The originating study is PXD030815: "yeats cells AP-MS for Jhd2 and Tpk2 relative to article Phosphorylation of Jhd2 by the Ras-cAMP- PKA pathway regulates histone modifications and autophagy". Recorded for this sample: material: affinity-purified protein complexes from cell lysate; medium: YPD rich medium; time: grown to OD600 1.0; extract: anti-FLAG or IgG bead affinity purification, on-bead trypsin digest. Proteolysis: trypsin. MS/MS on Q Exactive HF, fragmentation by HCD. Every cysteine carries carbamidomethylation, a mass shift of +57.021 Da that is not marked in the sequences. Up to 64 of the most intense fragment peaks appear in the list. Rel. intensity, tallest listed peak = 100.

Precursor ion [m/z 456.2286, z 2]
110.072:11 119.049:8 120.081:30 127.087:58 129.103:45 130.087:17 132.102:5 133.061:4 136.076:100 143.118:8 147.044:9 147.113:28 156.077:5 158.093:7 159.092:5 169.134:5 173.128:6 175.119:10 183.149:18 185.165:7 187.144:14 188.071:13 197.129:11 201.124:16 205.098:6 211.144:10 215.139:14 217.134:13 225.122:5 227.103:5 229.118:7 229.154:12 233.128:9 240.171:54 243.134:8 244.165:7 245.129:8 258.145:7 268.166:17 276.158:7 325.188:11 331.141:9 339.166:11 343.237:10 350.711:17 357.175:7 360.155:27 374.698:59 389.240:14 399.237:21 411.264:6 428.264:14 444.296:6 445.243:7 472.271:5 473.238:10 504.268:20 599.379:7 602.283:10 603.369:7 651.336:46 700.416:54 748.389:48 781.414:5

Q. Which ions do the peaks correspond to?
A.
120.081: immonium F
129.103: y1-H2O
130.087: y1-NH3
136.076: immonium Y
147.113: y1
233.128: a2
258.145: y2-H2O
276.158: y2
360.155: int. PFD
374.698: y6++
389.240: y3
473.238: int. PFDL
504.268: y4
602.283: int. PFDLE
651.336: y5
748.389: y6

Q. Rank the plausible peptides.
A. YPFDLEK [very high, 99%]

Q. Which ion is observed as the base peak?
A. The peak at m/z 136.076 is immonium Y: the immonium ion of tyrosine.